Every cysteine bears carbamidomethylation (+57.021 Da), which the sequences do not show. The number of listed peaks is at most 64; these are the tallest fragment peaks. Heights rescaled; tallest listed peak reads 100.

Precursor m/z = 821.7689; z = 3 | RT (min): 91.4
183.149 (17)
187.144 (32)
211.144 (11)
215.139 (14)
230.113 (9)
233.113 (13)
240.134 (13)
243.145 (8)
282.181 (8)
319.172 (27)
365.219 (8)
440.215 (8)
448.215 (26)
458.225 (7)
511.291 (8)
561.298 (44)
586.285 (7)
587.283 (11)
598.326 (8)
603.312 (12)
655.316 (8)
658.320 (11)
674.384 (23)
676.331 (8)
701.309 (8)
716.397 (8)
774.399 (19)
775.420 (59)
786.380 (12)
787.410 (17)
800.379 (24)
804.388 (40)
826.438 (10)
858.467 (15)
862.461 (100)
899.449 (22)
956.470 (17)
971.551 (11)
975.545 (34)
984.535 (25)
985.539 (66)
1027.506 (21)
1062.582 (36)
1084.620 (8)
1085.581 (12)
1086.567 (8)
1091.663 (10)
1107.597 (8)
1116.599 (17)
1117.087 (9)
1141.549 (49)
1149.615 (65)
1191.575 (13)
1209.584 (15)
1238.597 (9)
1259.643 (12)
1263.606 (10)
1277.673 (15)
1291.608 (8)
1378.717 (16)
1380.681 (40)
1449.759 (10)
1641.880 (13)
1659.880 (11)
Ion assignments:
- 183.149: int. PL-CO
- 187.144: a2+
- 211.144: int. PL
- 215.139: b2+
- 230.113: int. TQ
- 282.181: int. PLA
- 319.172: y3+
- 440.215: b5-H2O+
- 448.215: y4+
- 458.225: b5+
- 511.291: int. PLATQ
- 561.298: y5+
- 587.283: b6-H2O+
- 658.320: b7-H2O+
- 674.384: y6+
- 676.331: b7+
- 786.380: b8-H2O+
- 804.388: b8+
- 862.461: y8+
- 975.545: y9+
- 1062.582: y10+
- 1149.615: y11+
- 1259.643: y12-H2O+
- 1277.673: y12+
- 1378.717: y13+
- 1449.759: y14+
- 1641.880: y16-H2O+
- 1659.880: y16+
Peptide: TLGDAFAQPLATQSSLSTLLEGSR - 0.90
Modifications: none; Formula: C106H175N29O38; Monoisotopic mass: 2462.2653 Da; Matched intensity: 50%; Backbone bonds with an ion: 15 of 23; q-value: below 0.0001; From protein: Transcription initiation factor TFIID subunit 2 (SMACR_04947, A0A8S9A561); Residues: 252-275; Protein's organism: Sordaria macrospora; Observed mass: 2462.285 Da
Likely also present: DGEKVGDVVGANPAAILAALNKQVD/3 at m/z 822.10, with y2+ 233.113, b6+ 586.285, y5+ 603.312, b7+ 701.309, y6+ 716.397, b8+ 800.379, y8+ 858.467, b9+ 899.449, b10+ 956.470, y9+ 971.551, b11+ 1027.506, b12+ 1141.549, b13+ 1238.597, b15+ 1380.681

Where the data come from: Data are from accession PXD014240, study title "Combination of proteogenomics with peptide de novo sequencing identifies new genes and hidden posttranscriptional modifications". The sample comes from Sordaria macrospora. Sample details: strain: R19027 (wild type); genotype: wild type; genome: PRJNA391581; material: mycelium; time: 7 days; medium: BMM liquid medium; method: trypsin digestion, pH 8. Digestion: trypsin.